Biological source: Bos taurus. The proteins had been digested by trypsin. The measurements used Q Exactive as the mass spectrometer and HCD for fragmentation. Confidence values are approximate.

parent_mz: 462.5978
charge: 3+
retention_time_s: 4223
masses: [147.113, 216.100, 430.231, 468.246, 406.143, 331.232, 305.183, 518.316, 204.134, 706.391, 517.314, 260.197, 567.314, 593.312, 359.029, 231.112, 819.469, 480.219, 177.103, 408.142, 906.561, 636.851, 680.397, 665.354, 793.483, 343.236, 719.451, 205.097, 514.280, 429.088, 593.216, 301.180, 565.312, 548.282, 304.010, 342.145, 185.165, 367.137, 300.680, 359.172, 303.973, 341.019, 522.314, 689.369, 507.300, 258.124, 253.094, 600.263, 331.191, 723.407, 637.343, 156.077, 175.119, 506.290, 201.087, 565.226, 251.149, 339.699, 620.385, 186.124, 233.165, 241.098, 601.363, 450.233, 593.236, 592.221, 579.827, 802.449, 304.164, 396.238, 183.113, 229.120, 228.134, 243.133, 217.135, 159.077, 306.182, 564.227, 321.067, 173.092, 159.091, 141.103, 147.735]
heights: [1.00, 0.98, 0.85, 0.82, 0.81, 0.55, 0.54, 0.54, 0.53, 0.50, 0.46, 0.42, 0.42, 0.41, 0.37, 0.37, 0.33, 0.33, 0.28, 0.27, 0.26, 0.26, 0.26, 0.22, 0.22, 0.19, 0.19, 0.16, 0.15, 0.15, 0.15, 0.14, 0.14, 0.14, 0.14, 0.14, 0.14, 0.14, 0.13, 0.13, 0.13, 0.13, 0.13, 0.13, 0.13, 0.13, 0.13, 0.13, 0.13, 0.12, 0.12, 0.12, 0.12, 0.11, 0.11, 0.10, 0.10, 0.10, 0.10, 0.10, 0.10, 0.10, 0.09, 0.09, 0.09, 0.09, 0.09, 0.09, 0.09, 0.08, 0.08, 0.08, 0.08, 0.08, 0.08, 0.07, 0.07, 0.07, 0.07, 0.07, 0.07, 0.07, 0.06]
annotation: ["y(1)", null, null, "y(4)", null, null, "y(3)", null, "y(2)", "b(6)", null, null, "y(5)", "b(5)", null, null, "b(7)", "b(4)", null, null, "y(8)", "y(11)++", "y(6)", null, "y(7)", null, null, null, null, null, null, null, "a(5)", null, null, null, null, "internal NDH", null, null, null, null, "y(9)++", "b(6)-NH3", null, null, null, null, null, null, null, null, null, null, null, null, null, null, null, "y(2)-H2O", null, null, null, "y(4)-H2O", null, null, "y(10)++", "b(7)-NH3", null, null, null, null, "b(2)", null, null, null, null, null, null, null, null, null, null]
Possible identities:
- LNDHLLLVYTGK 99%
PTMs: none | Formula: C64H104N16O18 | Monoisotopic mass: 1384.7715 Da | Protein's organism: Bos taurus | Measured neutral mass: 1384.772 Da | Order taken from the database: none